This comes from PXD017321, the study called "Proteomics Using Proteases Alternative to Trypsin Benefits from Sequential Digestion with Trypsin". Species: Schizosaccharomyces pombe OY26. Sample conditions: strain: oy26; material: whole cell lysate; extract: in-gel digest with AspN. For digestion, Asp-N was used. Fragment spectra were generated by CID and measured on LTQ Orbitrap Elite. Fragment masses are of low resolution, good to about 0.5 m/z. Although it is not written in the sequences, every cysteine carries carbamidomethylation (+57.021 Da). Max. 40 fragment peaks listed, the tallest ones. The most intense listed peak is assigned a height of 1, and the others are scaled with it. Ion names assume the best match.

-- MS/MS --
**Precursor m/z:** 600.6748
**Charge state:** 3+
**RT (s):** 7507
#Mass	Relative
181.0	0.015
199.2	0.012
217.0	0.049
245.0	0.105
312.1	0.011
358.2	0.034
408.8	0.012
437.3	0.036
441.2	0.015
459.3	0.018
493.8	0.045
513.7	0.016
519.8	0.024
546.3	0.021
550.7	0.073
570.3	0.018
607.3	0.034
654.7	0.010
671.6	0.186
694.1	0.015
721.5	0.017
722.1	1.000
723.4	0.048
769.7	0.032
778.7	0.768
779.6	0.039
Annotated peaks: [(245.0, "b2"), (358.2, "b3"), (437.3, "y10 2+"), (493.8, "y11 2+"), (546.3, "y6"), (550.7, "y12 2+"), (671.6, "y14 2+ or b13 2+"), (722.1, "y15 2+"), (778.7, "y16 2+")]
What it could be:
#1 DEITELILGAAKSAGALK, 99%
Mods: none
Calculated mass: 1799.0040 Da
Mass error: -0.8 ppm
Intensity explained: 85%
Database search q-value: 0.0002
From protein: Uncharacterized urease accessory protein ureG-like (SPCPB16A4.05c, Q96WV0)
Residues: 269-286
Organism: Schizosaccharomyces pombe
Order taken from the database: D1-E2, T4-L6, G9-K12, S13-K18